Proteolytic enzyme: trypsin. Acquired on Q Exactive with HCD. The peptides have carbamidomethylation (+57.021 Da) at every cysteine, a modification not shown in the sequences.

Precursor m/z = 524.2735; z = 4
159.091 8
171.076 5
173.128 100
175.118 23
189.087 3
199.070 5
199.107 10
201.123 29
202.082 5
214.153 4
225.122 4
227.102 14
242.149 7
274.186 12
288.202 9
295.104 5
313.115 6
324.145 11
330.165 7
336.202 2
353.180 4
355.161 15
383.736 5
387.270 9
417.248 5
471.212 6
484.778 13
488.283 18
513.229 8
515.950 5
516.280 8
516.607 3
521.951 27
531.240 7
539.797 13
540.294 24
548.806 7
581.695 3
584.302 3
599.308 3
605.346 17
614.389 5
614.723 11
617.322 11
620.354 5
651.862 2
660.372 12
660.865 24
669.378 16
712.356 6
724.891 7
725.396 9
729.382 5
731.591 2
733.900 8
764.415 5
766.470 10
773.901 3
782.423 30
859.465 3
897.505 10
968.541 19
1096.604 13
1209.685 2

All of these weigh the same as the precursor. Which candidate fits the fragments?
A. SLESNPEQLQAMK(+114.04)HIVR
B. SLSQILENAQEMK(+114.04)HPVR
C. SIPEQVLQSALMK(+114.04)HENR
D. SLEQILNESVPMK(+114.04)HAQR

The answer is A.

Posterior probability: 0.99
Interpreted peaks: 175.12 = y1 +R | 274.19 = y2 +V | 387.27 = y3 +I | 766.47 = y5 +K(+114.04)H | 383.74 = y5^2 | 897.51 = y6 +M | 968.54 = y7 +A | 484.78 = y7^2 | 1096.60 = y8 +Q | 548.81 = y8^2 | 1209.69 = y9 +L | 605.35 = y9^2 | 669.38 = y10^2 +Q | 733.90 = y11^2 +E | 782.42 = y12^2 +P | 521.95 = y12^3 | 201.12 = b2 +SL | 330.17 = b3 +E | 531.24 = b5 +SN | 540.29 = y8-17^2 | 660.87 = y10-17^2 | 724.89 = y11-18^2 | 773.90 = y12-17^2 | 513.23 = b5-18 | 173.13 = a2 | 199.11 = PE-28 internal | 202.08 = SN internal | 214.15 = QL-28 internal | 227.10 = PE internal | 242.15 = QL internal | 355.16 = PEQ internal | 725.40 = y11-18^2 M+1